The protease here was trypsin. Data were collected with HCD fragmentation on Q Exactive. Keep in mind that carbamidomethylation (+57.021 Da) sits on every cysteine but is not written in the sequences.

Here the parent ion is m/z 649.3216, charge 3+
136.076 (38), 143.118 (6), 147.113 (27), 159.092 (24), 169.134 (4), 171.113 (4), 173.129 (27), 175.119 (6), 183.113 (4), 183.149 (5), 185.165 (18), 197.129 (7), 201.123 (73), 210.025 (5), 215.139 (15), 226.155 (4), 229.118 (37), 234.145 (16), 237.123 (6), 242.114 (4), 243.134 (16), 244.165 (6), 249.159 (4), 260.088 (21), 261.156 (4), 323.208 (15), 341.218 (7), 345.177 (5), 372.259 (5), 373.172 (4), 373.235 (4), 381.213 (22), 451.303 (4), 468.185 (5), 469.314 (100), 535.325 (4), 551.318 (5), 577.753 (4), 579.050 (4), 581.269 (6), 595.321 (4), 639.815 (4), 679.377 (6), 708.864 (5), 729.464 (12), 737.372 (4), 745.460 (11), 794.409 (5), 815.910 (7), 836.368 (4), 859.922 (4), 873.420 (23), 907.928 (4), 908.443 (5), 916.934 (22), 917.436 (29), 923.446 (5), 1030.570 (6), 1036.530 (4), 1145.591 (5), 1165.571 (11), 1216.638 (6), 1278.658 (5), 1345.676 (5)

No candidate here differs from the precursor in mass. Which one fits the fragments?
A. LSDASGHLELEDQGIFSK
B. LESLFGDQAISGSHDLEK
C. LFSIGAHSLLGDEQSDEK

A; LSDASGHLELEDQGIFSK.

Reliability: very strong, 99%
Marked peaks: y1 at 147.113; y2 at 234.145; y3 at 381.213; y5 at 551.318; y6 at 679.377; y7 at 794.409; y8 at 923.446; y9 at 1036.530; y10 at 1165.571; y11 at 1278.658; y15(2+) at 815.910; y16(2+) at 873.420; y17(2+) at 916.934; b2 at 201.123; y17-H2O(2+) at 907.928; b2-H2O at 183.113; a2 at 173.129; y17(2+) M+1 at 917.436